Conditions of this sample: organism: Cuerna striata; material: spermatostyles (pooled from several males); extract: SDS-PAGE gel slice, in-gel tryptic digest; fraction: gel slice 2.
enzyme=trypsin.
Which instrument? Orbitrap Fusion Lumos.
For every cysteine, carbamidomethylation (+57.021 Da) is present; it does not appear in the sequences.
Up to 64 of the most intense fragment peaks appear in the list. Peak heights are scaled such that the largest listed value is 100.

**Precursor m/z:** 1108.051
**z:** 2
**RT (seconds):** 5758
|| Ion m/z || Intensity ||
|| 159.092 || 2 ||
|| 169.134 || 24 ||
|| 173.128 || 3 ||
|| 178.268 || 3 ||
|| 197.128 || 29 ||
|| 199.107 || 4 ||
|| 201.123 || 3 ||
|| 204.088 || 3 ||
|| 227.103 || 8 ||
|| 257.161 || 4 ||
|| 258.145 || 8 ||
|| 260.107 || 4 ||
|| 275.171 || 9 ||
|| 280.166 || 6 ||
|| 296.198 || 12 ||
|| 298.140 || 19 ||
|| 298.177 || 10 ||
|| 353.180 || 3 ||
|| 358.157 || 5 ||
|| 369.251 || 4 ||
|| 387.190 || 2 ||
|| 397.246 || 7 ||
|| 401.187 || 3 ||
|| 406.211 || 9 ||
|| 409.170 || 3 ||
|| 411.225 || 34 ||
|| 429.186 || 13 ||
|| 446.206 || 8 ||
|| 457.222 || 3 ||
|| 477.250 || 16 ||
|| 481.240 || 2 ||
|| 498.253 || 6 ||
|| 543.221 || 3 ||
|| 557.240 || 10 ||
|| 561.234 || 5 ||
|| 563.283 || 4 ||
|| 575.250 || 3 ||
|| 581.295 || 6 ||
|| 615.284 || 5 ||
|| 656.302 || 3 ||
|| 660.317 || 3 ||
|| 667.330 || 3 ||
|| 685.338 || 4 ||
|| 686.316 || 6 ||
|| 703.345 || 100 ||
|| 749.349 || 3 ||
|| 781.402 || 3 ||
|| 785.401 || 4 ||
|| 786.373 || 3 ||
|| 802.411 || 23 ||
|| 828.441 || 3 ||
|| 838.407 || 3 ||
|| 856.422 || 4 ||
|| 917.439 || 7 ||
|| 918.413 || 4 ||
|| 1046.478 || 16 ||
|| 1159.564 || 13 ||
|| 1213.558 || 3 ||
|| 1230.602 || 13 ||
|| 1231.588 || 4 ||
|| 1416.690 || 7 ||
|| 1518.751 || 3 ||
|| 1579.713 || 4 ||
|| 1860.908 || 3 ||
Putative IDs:
  VTPVVDSTWAIEDVPEAMQK 99%
Modifications: none | Formula: C98H155N23O33S | Calculated mass: 2214.0878 Da | Cleavages seen: 13 of 19 | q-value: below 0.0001 | From protein: Enoyl reductase (ER) domain-containing protein (g.38487, A0A1B6H4T7) | Residues: 193-212 | Measured neutral mass: 2214.087 Da
Peak annotations:
- y6, 703.345
- PVVD internal, 411.225
- PV internal, 197.128
- PV-CO internal, 169.134
- y7, 802.411
- PEA internal, 298.140
- y9, 1046.478
- y4, 477.250
- y11, 1230.602
- y10, 1159.564
- PVV internal, 296.198
- b3, 298.177
- PEAMQ internal, 557.240
- y3, 406.211
- y2, 275.171
- STWA internal, 446.206
- PE internal, 227.103
- y2-NH3, 258.145
- y12, 1416.690
- b4, 397.246
- y8, 917.439
- b3-H2O, 280.166
- PVVDS internal, 498.253
- y6-NH3, 686.316
- IED internal, 358.157
- y2-H2O, 257.161
- MQ internal, 260.107
- a4, 369.251
- y6-H2O, 685.338
- TP internal, 199.107
- a2, 173.128
- b2, 201.123
- b8-H2O, 781.402
- W immonium, 159.092